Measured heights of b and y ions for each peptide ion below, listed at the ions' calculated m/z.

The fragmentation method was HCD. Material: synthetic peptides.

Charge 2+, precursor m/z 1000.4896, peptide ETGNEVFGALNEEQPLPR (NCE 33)
(175.119,8) y(1);(231.098,4) b(2);(272.172,31) y(2);(402.162,15) b(4);(482.309,44) y(4);(531.205,15) b(5)
(610.367,21) y(5);(630.273,8) b(6);(739.410,16) y(6);(868.452,13) y(7);(982.495,34) y(8);(1095.579,33) y(9)
(1166.616,20) y(10);(1223.638,78) y(11);(1370.706,100) y(12);(1469.775,22) y(13);(1598.817,3) y(14)

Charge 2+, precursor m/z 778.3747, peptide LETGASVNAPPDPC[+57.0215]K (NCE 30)
(147.113,6) y(1);(243.134,28) b(2);(307.143,7) y(2);(344.182,4) b(3);(404.196,47) y(3);(472.240,5) b(5)
(559.272,4) b(6);(616.276,8) y(5);(657.311,5) y(13)^2;(658.341,2) b(7);(713.329,100) y(6);(772.384,6) b(8)
(784.366,21) y(7);(843.421,10) b(9);(898.409,36) y(8);(997.477,14) y(9);(1084.509,24) y(10);(1155.546,7) y(11)
(1212.568,12) y(12);(1313.615,15) y(13)

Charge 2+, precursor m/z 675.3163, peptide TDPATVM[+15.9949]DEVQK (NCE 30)
(147.113,5) y(1);(217.082,8) b(2);(275.171,4) y(2);(314.135,2) b(3);(374.240,2) y(3);(385.172,3) b(4)
(432.710,1) y(7)^2;(483.234,1) y(8)^2;(486.219,2) b(5);(503.282,3) y(4);(518.753,1) y(9)^2;(567.279,100) y(10)^2
(585.288,1) b(6);(618.309,4) y(5);(624.792,2) y(11)^2;(732.323,1) b(7);(765.345,11) y(6);(847.350,1) b(8)
(864.413,10) y(7);(965.461,20) y(8);(1036.498,9) y(9);(1133.551,10) y(10)

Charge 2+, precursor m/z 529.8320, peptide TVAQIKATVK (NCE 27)
(147.113,13) y(1);(201.123,42) b(2);(246.181,3) y(2);(272.160,8) b(3);(347.229,3) y(3);(394.255,6) y(7)^2
(400.219,6) b(4);(418.266,7) y(4);(429.774,100) y(8)^2;(479.308,16) y(9)^2;(513.303,5) b(5);(546.361,15) y(5)
(659.445,19) y(6);(712.435,9) b(7);(787.504,17) y(7);(813.483,5) b(8);(858.541,87) y(8);(912.551,6) b(9)
(957.609,1) y(9)

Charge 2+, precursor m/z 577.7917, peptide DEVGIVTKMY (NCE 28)
(182.081,18) y(1);(245.077,100) b(2);(313.122,9) y(2);(344.145,17) b(3);(377.712,1) y(6)^2;(401.167,30) b(4)
(421.735,1) b(8)^2;(441.217,16) y(3);(455.757,6) y(8)^2;(487.255,1) b(9)^2;(514.251,13) b(5);(542.264,25) y(4)
(613.319,6) b(6);(641.333,43) y(5);(714.367,5) b(7);(754.417,10) y(6);(811.438,57) y(7);(842.462,3) b(8)
(910.507,20) y(8);(973.502,14) b(9)

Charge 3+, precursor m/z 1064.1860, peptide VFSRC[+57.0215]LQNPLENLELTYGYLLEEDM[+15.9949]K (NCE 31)
(147.113,8) y(1);(247.144,5) b(2);(294.148,27) y(2);(409.175,14) y(3);(503.250,13) b(8)^2;(538.218,24) y(4)
(551.777,20) b(9)^2;(608.319,11) b(10)^2;(667.260,23) y(5);(672.840,17) b(11)^2;(729.862,17) b(12)^2;(763.392,17) b(6)
(780.344,30) y(6);(786.404,49) b(13)^2;(850.925,15) b(14)^2;(891.451,43) b(7);(893.428,29) y(7);(988.464,10) y(16)^2
(1005.493,100) b(8);(1056.492,20) y(8);(1113.513,58) y(9);(1149.565,9) b(19)^2;(1215.630,21) b(10);(1276.577,31) y(10)
(1344.673,27) b(11);(1377.624,32) y(11);(1458.716,11) b(12);(1490.708,16) y(12);(1571.800,10) b(13);(1619.751,10) y(13)
(1700.842,8) b(14)

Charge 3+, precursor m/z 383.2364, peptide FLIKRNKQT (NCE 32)
(120.066,44) y(1);(248.124,11) y(2);(261.160,28) b(2);(329.724,11) b(5)^2;(387.733,45) y(6)^2;(444.275,100) y(7)^2
(450.793,27) b(7)^2;(490.262,2) y(4);(500.817,66) y(8)^2;(514.822,3) b(8)^2;(646.363,27) y(5);(658.440,4) b(5)
(772.483,1) b(6);(774.458,68) y(6);(887.542,10) y(7);(900.578,3) b(7)